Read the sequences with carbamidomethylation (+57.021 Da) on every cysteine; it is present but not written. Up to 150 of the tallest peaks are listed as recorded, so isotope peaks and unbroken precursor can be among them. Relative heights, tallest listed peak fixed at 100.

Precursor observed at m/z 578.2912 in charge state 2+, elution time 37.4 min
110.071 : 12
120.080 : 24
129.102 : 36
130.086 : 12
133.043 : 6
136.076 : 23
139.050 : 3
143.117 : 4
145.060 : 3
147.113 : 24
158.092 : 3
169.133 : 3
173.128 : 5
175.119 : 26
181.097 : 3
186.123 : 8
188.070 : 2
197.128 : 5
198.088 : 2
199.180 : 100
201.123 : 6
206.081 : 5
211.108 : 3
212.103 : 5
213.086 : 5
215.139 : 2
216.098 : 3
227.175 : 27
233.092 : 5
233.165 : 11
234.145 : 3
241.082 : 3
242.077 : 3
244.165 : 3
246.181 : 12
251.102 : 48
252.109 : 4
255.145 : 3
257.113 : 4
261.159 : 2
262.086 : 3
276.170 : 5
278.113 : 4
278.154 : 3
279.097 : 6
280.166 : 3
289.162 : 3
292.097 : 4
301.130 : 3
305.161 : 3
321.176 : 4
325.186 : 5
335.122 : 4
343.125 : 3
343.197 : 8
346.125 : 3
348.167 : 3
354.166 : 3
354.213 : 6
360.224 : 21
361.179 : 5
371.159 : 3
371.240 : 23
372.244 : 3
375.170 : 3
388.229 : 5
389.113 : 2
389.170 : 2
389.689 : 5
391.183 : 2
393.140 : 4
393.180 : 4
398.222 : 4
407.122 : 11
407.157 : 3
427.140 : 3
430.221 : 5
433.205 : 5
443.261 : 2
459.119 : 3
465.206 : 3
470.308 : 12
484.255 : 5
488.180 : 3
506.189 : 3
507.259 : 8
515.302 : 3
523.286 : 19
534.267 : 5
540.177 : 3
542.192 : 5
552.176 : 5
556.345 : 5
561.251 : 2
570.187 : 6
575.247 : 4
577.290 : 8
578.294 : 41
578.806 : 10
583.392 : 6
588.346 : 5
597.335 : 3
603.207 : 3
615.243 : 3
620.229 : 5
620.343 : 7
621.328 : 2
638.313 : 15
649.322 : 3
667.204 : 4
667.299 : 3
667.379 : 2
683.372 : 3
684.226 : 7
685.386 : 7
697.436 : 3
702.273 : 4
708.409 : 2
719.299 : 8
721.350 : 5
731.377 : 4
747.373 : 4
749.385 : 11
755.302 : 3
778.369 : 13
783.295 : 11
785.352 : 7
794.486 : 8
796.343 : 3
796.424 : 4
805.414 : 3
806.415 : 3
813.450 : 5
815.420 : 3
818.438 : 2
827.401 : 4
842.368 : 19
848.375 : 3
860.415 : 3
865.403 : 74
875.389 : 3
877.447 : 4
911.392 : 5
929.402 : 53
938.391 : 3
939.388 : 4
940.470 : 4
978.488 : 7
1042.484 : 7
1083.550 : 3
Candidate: LLSGM(ox)DYNVK - 0.99
Chemical formula: C50H82N12O17S
Calculated mass: 1154.5642 Da
Error: +3.2 ppm
Bonds covered: 9 of 9
Protein: Collagen alpha-1(XIV) chain (COL14A1, Q05707)
Position in protein: 889-898
Taxon: Homo sapiens
Order taken from the database: none
Identified fragments: y1-H2O+ 129.102; y1-NH3+ 130.086; Imm-Y 136.076; y1+ 147.113; a2+ 199.180; b2+ 227.175; y2+ 246.181; internal-SGM(ox) 292.097; y3-NH3+ 343.197; y3+ 360.224; y6-CH4SO++ 361.179; internal-DYN 393.140; y6++ 393.180; internal-SGM(ox)D 407.122; y8-CH4SO++ 433.205; y8++ 465.206; y4+ 523.286; internal-M(ox)DYN 540.177; y5+ 638.313; y6-CH4SO+ 721.350; y7-CH4SO+ 778.369; y6+ 785.352; y7+ 842.368; y8-CH4SO+ 865.403; y8-H2O+ 911.392; y8+ 929.402; y9-CH4SO+ 978.488; y9+ 1042.484

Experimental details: Sampled organism(s): Homo sapiens. The sample: clinical group: histologically normal; time: adult; material: ovary; extract: basic reversed-phase peptide fractionation; method: basic reversed-phase fractionation, LTQ Orbitrap Elite; fraction: 18. Fragmentation: HCD.